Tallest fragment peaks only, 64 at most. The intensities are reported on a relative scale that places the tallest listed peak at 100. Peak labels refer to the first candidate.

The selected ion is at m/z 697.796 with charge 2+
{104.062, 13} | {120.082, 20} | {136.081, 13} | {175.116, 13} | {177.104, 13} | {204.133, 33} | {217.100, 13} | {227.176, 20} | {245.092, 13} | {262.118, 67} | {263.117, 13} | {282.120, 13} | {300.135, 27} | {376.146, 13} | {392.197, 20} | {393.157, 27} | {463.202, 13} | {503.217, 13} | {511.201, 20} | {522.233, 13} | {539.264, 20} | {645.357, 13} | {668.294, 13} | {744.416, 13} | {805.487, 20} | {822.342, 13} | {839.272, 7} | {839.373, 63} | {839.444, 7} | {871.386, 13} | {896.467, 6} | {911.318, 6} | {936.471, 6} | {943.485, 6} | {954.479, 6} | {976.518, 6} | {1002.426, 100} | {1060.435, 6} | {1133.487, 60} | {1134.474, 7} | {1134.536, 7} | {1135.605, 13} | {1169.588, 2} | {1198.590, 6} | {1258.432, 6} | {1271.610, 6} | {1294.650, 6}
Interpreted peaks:
1002.426 → y9
262.118 → b2
839.373 → y8
1133.487 → y10
204.133 → y2
393.157 → b3
120.082 → immonium F
392.197 → y4
539.264 → y5
245.092 → b2-17
522.233 → y5-17
668.294 → y6
822.342 → y8-17
1060.435 → b9
Proposed peptide: FNMYGNEFGMGK
Confidence: 0.99
Other candidates: n/a
Calculated monoisotopic mass: 1393.5795 Da
Bonds covered: 8 of 11
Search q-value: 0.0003
Observed mass: 1393.577 Da

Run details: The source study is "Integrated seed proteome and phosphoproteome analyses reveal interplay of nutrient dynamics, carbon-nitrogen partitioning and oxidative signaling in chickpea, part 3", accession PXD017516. Taxonomy: Cicer arietinum. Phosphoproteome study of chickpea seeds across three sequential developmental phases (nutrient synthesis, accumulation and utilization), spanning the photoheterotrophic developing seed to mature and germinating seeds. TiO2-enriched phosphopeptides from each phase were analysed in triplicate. Peptides were produced with trypsin as the protease. Source instrument: TripleTOF 6600.